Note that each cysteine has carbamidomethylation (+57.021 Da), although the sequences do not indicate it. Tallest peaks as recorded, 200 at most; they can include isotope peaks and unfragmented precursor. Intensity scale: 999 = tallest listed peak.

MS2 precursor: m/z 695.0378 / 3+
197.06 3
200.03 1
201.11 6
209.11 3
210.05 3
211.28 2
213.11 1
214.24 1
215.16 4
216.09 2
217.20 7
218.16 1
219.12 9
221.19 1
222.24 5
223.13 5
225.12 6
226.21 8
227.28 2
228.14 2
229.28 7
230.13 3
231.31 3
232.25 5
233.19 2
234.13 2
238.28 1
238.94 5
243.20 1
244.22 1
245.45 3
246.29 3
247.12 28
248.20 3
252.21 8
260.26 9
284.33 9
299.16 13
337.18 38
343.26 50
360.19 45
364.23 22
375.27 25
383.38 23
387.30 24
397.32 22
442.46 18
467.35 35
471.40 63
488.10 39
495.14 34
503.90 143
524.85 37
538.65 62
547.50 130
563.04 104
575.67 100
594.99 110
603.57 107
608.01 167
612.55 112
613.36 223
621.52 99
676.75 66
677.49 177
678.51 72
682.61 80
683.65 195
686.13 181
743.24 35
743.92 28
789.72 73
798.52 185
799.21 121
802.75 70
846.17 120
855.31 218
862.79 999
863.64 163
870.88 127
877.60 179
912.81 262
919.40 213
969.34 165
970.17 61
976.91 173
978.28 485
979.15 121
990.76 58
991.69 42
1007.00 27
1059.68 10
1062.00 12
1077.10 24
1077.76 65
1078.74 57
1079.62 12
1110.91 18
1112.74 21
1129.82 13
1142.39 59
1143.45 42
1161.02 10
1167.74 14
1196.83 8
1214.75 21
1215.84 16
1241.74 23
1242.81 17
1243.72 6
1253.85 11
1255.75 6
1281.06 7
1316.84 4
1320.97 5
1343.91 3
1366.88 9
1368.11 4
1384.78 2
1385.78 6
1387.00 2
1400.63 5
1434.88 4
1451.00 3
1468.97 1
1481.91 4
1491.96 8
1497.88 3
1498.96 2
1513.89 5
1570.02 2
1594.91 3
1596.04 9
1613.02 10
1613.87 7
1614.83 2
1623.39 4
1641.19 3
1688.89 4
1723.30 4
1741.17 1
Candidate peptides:
1) KMDLPNGIHSLGYTNVPVK | 99%
Modifications: none; Theoretical neutral mass: 2082.0932 Da; Cleavages seen: 10 of 18; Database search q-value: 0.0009; Organism: Staphylococcus aureus
Assignments: 343.26: y3 | 375.27: b3 | 488.10: b4 | 503.90: b9++ | 547.50: b10++ | 594.99: b11-H2O++ | 603.57: b11++ | 608.01: y11++ | 613.36: b17+++ | 798.52: y15++ | 846.17: y16-H2O++ | 855.31: y16++ | 862.79: b16-NH3++ | 870.88: b16++ | 877.60: y8 | 912.81: y17++ | 919.40: b17++ | 969.34: b18++ or y18-H2O++ | 978.28: y18++ | 990.76: y9 | 991.69: y9 isotope | 1077.76: y10 | 1214.75: y11 | 1215.84: y11 isotope

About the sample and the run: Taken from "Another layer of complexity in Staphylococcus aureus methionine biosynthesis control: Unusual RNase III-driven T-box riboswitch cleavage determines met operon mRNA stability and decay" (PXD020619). Origin (species): Staphylococcus aureus subsp. aureus str. Newman. The sample: strain: Newman; material: cells; medium: chemically defined medium without methionine; treatment: methionine addition after methionine deprivation; dose: 10 mM methionine. The protease used was trypsin. Fragment tolerance: 0.5 m/z.